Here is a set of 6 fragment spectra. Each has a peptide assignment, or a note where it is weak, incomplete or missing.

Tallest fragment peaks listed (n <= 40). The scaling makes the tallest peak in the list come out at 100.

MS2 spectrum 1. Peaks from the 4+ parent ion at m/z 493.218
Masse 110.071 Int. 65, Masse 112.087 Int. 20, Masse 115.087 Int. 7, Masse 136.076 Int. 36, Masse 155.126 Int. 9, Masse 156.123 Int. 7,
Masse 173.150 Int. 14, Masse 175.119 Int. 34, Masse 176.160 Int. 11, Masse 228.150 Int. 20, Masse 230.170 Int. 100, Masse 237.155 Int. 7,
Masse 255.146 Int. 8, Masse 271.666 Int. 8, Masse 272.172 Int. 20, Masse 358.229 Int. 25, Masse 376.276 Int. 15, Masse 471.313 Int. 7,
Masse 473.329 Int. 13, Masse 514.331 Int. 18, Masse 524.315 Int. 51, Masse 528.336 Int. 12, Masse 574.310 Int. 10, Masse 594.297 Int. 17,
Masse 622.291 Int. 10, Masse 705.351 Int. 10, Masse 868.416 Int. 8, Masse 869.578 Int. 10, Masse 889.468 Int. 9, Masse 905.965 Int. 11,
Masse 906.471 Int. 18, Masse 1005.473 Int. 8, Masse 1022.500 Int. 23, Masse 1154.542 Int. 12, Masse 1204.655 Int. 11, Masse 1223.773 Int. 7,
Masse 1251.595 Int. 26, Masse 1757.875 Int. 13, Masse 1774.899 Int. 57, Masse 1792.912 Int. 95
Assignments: cleaved tag (230.170) | immonium H (110.071) | immonium Y (136.076) | y1 (175.119) | y7 (1022.500) | y2 (272.172) | immonium R-17 (112.087) | b2-98^2 (228.150) | y4-17 (574.310) | y5-17 (705.351) | b3-98 (622.291) | y6-17 (868.416) | y7-17 (1005.473) | y2-17 (255.146)
Best match: [TMT6plex]-S[Phospho]RS[Phospho]PMHYMYRPR
Assignment confidence: 0.90
Close rivals: nothing close

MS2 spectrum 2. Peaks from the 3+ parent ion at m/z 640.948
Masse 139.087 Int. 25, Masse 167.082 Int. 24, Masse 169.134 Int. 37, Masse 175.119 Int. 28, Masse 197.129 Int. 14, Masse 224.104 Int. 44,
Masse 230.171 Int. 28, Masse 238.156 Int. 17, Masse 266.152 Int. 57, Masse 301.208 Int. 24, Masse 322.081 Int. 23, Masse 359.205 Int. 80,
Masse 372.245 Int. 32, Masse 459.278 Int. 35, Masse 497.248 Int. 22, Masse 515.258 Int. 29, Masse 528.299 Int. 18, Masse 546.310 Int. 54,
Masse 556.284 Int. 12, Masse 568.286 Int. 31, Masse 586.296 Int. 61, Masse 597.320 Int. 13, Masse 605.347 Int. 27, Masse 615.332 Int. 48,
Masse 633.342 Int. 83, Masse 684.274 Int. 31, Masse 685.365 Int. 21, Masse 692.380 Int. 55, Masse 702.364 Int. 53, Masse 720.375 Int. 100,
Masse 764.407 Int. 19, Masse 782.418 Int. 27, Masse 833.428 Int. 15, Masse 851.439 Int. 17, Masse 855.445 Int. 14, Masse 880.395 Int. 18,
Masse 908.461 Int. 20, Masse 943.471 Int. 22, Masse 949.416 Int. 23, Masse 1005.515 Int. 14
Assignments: b6 (720.375) | b5 (633.342) | y3 (359.205) | y6-98 (586.296) | a6 (692.380) | b4 (546.310) | b6-18 (702.364) | b5-18 (615.332) | int. PV-28 (169.134) | b3 (459.278) | b2 (372.245) | y6 (684.274) | y5-98 (515.258) | cleaved tag (230.171) | y1 (175.119) | y8-98 (782.418) | a5 (605.347) | b1 (301.208) | y9-98 (949.416) | int. PGS[Phospho] (322.081) | b9-98 (943.471) | y7-98 (685.365) | y8 (880.395) | b4-18 (528.299) | int. PV (197.129)
Best match: [TMT6plex]-AASSSSPGS[Phospho]PVASS[Phospho]PSR
Assignment confidence: 0.90
Close rivals: [TMT6plex]-AASSSSPGS[Phospho]PVAS[Phospho]SPSR (confidence 0.05)
Too few site-determining ions to place the modification firmly.

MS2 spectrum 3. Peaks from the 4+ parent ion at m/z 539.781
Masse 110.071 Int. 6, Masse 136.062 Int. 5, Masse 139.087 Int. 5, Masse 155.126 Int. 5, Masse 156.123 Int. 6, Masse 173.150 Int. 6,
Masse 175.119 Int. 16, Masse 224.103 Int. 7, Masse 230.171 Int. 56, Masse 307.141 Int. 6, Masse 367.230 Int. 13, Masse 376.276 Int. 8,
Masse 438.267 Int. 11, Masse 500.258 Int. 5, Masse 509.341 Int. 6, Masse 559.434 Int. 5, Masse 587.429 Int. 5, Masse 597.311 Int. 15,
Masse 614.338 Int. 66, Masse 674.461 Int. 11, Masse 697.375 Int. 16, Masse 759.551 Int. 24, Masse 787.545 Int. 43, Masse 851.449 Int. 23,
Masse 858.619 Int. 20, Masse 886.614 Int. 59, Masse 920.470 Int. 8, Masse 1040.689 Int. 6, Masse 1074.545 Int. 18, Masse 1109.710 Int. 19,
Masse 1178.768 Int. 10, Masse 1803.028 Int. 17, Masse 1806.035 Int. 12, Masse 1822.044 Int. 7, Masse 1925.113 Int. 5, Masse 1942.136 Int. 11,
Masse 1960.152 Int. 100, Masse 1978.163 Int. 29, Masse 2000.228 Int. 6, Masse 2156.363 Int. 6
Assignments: y5 (614.338) | b4 (886.614) | cleaved tag (230.171) | b3 (787.545) | a3 (759.551) | y8-98 (851.449) | a4 (858.619) | b7-98 (1109.710) | y6-98 (697.375) | y1 (175.119) | y5-17 (597.311) | b2 (674.461) | b6 (1040.689) | y4-17 (500.258) | b1 (587.429) | a1 (559.434)
Best match: [TMT6plex]-K[TMT6plex]SLVPGS[Phospho]PGT[Phospho]PGRER
Assignment confidence: 0.99
Close rivals: nothing close

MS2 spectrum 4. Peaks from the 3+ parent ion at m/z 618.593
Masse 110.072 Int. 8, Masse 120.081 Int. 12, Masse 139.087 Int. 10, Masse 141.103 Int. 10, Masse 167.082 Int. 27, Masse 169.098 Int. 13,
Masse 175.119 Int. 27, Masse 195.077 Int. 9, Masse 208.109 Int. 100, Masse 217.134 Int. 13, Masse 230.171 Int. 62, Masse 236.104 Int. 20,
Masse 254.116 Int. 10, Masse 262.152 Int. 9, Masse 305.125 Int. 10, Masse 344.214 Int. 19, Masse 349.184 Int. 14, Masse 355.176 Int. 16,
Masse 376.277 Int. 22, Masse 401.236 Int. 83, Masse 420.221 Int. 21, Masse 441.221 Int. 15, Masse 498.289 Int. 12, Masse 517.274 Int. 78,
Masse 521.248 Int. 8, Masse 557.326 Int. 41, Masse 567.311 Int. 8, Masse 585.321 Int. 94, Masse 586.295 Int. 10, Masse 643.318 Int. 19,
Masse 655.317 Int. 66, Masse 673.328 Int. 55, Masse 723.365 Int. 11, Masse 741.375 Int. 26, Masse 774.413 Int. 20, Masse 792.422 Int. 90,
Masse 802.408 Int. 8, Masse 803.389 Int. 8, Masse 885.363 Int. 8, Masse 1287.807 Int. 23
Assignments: b4 (585.321) | b2 (401.236) | y5 (517.274) | cleaved tag (230.171) | y7-98 (673.328) | a4 (557.326) | y1 (175.119) | b6-98 (741.375) | y4 (420.221) | b1 (344.214) | y3 (349.184) | int. PA (169.098) | immonium F (120.081) | b3 (498.289) | y6-98 (586.295) | int. PA-28 (141.103) | y2 (262.152) | b4-18 (567.311)
Best match: [TMT6plex]-NGPSSS[Phospho]PFSS[Phospho]PASSR
Assignment confidence: 0.85
Close rivals: [TMT6plex]-NGPSS[Phospho]SPFSS[Phospho]PASSR (confidence 0.05)
Too few site-determining ions to place the modification firmly.

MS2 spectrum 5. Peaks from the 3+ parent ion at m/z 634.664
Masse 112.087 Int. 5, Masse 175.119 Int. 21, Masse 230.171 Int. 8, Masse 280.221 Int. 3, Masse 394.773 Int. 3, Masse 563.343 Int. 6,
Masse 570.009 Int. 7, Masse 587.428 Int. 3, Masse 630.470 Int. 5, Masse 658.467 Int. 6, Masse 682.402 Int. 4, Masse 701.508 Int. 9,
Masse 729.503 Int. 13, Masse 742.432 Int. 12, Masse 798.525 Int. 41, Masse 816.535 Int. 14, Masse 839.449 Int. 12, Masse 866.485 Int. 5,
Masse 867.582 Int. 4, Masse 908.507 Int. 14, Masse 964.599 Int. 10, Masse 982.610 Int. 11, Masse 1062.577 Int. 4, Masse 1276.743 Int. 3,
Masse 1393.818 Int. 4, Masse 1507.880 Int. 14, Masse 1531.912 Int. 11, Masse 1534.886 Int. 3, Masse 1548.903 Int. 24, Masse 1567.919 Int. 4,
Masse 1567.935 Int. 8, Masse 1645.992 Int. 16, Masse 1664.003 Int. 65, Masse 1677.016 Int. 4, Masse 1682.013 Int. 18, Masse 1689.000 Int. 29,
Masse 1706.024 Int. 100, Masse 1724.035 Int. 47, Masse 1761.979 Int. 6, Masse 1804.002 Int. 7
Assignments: b4-98 (798.525) | y1 (175.119) | y8-98 (908.507) | b3 (729.503) | y6 (742.432) | a3 (701.508) | cleaved tag (230.171) | b2 (658.467) | a2 (630.470) | immonium R-17 (112.087) | b6-98 (1062.577) | b1 (587.428)
Best match: [TMT6plex]-K[TMT6plex]AAS[Phospho]PS[Phospho]PQSVRR
Assignment confidence: 0.75
Close rivals: [TMT6plex]-K[TMT6plex]AASPS[Phospho]PQS[Phospho]VRR (confidence 0.15); [TMT6plex]-K[TMT6plex]AAS[Phospho]PSPQS[Phospho]VRR (confidence 0.10)
Too few site-determining ions to place the modification firmly.

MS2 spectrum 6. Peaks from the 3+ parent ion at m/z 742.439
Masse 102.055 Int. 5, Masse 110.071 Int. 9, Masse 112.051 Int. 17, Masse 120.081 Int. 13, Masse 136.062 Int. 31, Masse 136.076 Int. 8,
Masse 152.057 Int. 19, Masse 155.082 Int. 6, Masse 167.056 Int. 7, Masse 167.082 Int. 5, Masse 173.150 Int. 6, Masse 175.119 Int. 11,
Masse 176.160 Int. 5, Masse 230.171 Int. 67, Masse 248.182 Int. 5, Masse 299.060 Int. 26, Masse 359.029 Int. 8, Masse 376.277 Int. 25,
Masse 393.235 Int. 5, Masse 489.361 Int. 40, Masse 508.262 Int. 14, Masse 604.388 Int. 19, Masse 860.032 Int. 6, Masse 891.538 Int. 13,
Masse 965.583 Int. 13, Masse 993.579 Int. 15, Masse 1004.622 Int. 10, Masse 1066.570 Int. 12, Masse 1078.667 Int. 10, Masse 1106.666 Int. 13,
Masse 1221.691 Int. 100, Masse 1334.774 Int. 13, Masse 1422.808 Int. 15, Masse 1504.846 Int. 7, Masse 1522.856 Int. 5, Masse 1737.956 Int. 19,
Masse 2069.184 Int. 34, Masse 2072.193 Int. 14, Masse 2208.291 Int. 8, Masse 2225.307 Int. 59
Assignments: b6 (1221.691) | cleaved tag (230.171) | precursor (2225.307) | y2 (489.361) | y1 (376.277) | y3 (604.388) | b4 (993.579) | b2 (508.262) | b7 (1334.774) | a4 (965.583) | y6 (891.538) | b5 (1106.666) | a5 (1078.667) | y7 (1004.622) | immonium Y (136.076) | b9-18 (1504.846) | b1 (393.235) | b9 (1522.856)
Best match: [TMT6plex]-YDK[TMT6plex]QIDLSTVDLK[TMT6plex]
Assignment confidence: 0.99
Close rivals: nothing close

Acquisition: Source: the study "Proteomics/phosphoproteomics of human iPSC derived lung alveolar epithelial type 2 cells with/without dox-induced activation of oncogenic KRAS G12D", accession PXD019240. Organism of origin: Homo sapiens. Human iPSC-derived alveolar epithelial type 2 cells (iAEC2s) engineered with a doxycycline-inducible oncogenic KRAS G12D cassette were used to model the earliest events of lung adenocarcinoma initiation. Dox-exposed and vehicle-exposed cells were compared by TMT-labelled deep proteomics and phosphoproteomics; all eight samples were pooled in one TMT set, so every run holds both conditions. enzyme=trypsin. The experiment used Q Exactive HF-X as its mass spectrometer. Note that fragments of known charge are reported as if singly charged.